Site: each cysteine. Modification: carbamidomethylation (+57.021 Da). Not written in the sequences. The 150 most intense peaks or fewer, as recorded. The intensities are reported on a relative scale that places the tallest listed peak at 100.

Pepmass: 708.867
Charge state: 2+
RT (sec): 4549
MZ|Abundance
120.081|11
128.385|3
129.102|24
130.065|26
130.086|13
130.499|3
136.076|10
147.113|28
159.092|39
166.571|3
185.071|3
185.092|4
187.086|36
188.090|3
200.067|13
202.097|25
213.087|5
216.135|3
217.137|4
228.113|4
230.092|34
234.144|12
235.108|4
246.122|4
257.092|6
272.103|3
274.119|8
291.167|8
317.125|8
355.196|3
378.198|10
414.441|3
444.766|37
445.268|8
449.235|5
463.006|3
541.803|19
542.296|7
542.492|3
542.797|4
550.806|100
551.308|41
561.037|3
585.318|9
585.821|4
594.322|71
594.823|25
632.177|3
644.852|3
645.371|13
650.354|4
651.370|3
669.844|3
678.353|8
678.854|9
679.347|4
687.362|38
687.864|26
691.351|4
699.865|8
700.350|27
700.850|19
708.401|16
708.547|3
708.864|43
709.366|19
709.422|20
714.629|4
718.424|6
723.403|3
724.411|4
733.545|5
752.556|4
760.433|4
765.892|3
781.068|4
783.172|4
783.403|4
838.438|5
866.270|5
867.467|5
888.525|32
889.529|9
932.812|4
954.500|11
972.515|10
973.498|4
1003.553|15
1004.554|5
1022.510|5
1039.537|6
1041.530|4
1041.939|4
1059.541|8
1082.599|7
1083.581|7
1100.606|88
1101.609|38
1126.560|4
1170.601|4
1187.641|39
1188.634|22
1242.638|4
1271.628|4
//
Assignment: [Carbamyl]-WSPDGLRLASGSK (0.85) or other (0.15)
PTMs: carbamylation on the N-terminus | Calculated mass: 1415.7157 Da | Share of listed intensity explained: 69% | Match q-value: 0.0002 | Source protein: WD repeat-containing protein 26 (LOC113497806, A0A7E5VZ16) | Location: 268-280 | Taxon: Trichoplusia ni | Neutral mass: 1415.719 Da | Order taken from the database: G5-L6, R7-L8
Peak assignments: 550.806 (y11^2), 1100.606 (y11), 594.322 (y12^2), 708.864 (p^2), 551.308 (y11^2+i), 1187.641 (y12), 159.092 (immonium W), 1101.609 (y11+i), 444.766 (y9^2), 230.092 (b1), 888.525 (y9), 147.113 (y1), 700.350 (p-NH3^2), 202.097 (a1), 594.823 (y12^2+i), 129.102 (y1-H2O), 1188.634 (y12+i), 709.366 (p^2+i), 700.850 (p-NH3^2+i), 541.803 (y11-H2O^2), 1003.553 (y10), 130.086 (y1-NH3), 234.144 (y2), 378.198 (y4), 585.318 (y12-H2O^2), 889.529 (y9+i), 317.125 (b2), 699.865 (p-H2O^2), 445.268 (y9^2+i), 291.167 (y3), 1083.581 (y11-NH3), 542.296 (y11-NH3^2), 1082.599 (y11-H2O), 718.424 (y7), 1039.537 (b9), 449.235 (y5), 1022.510 (b9-NH3), 213.087 (internal PD), 1004.554 (y10+i), 185.092 (internal SP), 1170.601 (y12-NH3), 1126.560 (b10), 542.797 (y11-NH3^2+i), 585.821 (y12-H2O^2+i), 216.135 (y2-H2O)

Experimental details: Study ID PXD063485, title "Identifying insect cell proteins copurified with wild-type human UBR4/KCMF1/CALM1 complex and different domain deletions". Biological source: Trichoplusia ni. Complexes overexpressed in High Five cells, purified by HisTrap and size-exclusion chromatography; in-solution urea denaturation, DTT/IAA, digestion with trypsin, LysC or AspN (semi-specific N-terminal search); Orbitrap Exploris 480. Sample conditions: strain: High Five cells; material: purified recombinant human UBR4/KCMF1/CALM1 complex with copurified insect proteins; extract: HisTrap affinity and size-exclusion purification. Protease: trypsin. For these measurements the instrument was Orbitrap Exploris 480 and fragmentation was done by HCD.